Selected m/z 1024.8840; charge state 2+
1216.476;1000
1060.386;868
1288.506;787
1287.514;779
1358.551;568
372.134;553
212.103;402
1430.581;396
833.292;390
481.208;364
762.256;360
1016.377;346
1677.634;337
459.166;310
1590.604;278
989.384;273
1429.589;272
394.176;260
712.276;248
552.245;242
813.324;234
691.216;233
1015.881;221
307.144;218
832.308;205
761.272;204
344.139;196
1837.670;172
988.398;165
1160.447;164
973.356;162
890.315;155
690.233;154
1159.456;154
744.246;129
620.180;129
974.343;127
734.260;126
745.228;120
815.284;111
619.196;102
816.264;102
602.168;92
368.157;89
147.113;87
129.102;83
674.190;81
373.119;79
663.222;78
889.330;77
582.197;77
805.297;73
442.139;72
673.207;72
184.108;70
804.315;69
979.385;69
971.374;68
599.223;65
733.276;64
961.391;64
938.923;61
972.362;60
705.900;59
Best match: PN(deam)C(cam)SC(cam)AAAGVSC(cam)TC(cam)ASSC(cam)K
Match probability: 99%
Alternatives: none
PTMs: deamidation on N2, carbamidomethylation on C3, carbamidomethylation on C5, carbamidomethylation on C12, carbamidomethylation on C14 and carbamidomethylation on C18 | Share of listed intensity explained: 66% | Bond coverage: 15 of 18
Ion assignments:
1216.476;1000 y11
1060.386;868 y9
1288.506;787 unknown
1287.514;779 y12
1358.551;568 y13
372.134;553 unknown
212.103;402 unknown
1430.581;396 y14 iso1
833.292;390 b8
481.208;364 y4
762.256;360 b7
1016.377;346 prec-17^2
1677.634;337 unknown
459.166;310 unknown
1590.604;278 unknown
989.384;273 b10
1429.589;272 y14
394.176;260 y3
712.276;248 y6
552.245;242 y5
813.324;234 y7
691.216;233 b6
1015.881;221 prec-18^2
307.144;218 y2
832.308;205 unknown
761.272;204 unknown
344.139;196 unknown
1837.670;172 unknown
988.398;165 unknown
1160.447;164 unknown
973.356;162 y8
890.315;155 b9
690.233;154 unknown
1159.456;154 y10
744.246;129 b7-18
620.180;129 b5
974.343;127 unknown
734.260;126 a7
745.228;120 b7-17
815.284;111 b8-18
619.196;102 unknown
816.264;102 b8-17
602.168;92 b5-18
368.157;89 unknown
147.113;87 y1
129.102;83 y1-18
674.190;81 b6-17
373.119;79 b3
663.222;78 a6
889.330;77 unknown
582.197;77 unknown
805.297;73 a8
442.139;72 b4-18
673.207;72 b6-18
184.108;70 unknown
804.315;69 unknown
979.385;69 unknown
971.374;68 b10-18
599.223;65 unknown
733.276;64 unknown
961.391;64 a10
938.923;61 unknown
972.362;60 b10-17
705.900;59 unknown

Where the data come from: This sample is of Homo sapiens origin. Sample details: clinical group: histologically normal; time: fetal; material: liver; extract: basic reversed-phase peptide fractionation; method: basic reversed-phase fractionation, LTQ Orbitrap Elite; fraction: 13. Spectra were acquired by HCD fragmentation.